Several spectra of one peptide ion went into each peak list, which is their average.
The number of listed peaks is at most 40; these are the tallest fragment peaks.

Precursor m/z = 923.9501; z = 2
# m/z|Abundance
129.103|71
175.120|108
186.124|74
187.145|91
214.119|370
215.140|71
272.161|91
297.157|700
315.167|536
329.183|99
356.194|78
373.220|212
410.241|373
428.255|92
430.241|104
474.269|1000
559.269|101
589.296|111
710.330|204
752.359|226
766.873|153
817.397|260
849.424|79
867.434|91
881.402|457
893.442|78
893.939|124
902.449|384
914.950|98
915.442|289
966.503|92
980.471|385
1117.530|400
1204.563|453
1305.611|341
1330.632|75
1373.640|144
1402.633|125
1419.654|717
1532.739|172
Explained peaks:
ion	m/z
y1	175.120
y3	373.220
y4	474.269
y5	589.296
y6	752.359
y7	881.402
y8	980.471
y9	1117.530
y9++	559.269
y10	1204.563
y11	1305.611
y12	1419.654
y12++	710.330
y13	1532.739
y13++	766.873
y14++	817.397
b2	214.119
b3	315.167
b4	428.255
b8	867.434
b9	966.503
b12	1373.640
y3-NH3	356.194
y12-NH3	1402.633
b3-H2O	297.157
b4-H2O	410.241
b8-H2O	849.424
a2	186.124
prec-H2O++	914.950
prec-NH3++	915.442
int. IT-CO	187.145
int. IT	215.140
int. TIN	329.183
What it could be: {"(carb)-GITINTSHVEYDTPTR": "confident, 99%"}
Formula: C78H123N23O29 | Bond coverage: 13 of 15 | Residues whose order the peaks leave open: G1-I2, P14-T15

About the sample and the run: Species of origin: Escherichia coli. How were the ions fragmented? By HCD.